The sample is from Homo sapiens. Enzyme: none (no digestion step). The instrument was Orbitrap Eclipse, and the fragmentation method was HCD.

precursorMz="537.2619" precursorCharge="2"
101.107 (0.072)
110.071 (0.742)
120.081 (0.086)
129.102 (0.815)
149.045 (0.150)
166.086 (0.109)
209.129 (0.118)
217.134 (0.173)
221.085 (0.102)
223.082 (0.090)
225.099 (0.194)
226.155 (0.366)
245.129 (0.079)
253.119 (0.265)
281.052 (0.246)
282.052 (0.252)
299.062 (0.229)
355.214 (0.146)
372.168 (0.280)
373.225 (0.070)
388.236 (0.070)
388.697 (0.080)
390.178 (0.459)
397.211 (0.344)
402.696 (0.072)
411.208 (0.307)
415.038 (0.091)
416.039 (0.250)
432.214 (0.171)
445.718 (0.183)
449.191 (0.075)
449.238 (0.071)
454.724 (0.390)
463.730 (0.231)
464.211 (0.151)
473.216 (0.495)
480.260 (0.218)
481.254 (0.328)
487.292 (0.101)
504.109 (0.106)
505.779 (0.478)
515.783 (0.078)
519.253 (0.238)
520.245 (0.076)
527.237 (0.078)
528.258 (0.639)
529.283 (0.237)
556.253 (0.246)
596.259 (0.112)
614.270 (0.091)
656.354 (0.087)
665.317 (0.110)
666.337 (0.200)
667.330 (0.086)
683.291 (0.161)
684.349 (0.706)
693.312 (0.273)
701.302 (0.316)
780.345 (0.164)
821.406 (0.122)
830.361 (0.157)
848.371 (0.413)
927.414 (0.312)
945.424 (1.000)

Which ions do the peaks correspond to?
166.086 (y1 +F); 253.119 (y2 +S); 390.178 (y3 +H); 527.237 (y4 +H); 614.270 (y5 +S); 701.302 (y6 +S); 848.371 (y7 +F); 945.424 (y8 +P); 473.216 (y8(2+)); 226.155 (b2 +KP); 373.225 (b3 +F); 684.349 (b6 +SSH); 821.406 (b7 +H); 411.208 (b7(2+)); 454.724 (b8(2+) +S); 372.168 (y3-18); 596.259 (y5-18); 683.291 (y6-18); 830.361 (y7-18); 927.414 (y8-18); 464.211 (y8-18(2+)); 209.129 (b2-17); 355.214 (b3-18); 529.283 (b5-18); 666.337 (b6-18); 402.696 (b7-17(2+)); 445.718 (b8-18(2+)); 101.107 (a1); 656.354 (a6); 528.258 (p-18(2+)); 217.134 (internal PF-28); 225.099 (internal SH); 245.129 (internal PF); 449.191 (internal SSHH); 556.253 (internal PFSSH); 693.312 (internal PFSSHH); 110.071 (immonium H); 120.081 (immonium F)

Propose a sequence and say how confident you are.
KPFSSHHSF
Conf.: confident, 99%
Alternatives: n/a

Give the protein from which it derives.
Zinc finger protein 136 (ZNF136, P52737), residues 147 to 155.